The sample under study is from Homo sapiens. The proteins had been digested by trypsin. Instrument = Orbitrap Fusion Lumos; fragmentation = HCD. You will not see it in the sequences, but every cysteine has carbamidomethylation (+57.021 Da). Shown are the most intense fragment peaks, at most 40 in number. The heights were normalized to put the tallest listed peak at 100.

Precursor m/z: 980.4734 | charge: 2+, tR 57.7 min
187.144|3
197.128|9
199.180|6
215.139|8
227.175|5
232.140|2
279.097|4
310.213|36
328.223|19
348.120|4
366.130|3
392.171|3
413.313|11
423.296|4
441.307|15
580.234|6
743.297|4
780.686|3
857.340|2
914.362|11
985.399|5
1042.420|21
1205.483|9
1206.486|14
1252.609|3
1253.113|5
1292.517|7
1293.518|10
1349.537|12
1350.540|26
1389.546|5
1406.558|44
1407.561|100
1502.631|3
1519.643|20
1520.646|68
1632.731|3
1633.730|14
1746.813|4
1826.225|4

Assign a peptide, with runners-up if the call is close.
ITLIIGGSYGAGNYGMCGR, 99%

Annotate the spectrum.
187.144 a2 | 197.128 b2-H2O | 199.180 internal-LI-CO | 215.139 b2 | 227.175 internal-LI | 232.140 y2 | 310.213 b3-H2O | 328.223 b3 | 392.171 y3 | 413.313 a4 | 423.296 b4-H2O | 441.307 b4 | 580.234 y5 | 743.297 y6 | 857.340 y7 | 914.362 y8 | 985.399 y9 | 1042.420 y10 | 1205.483 y11 | 1206.486 y11 isotope | 1292.517 y12 | 1293.518 y12 isotope | 1349.537 y13 | 1406.558 y14 | 1519.643 y15 | 1632.731 y16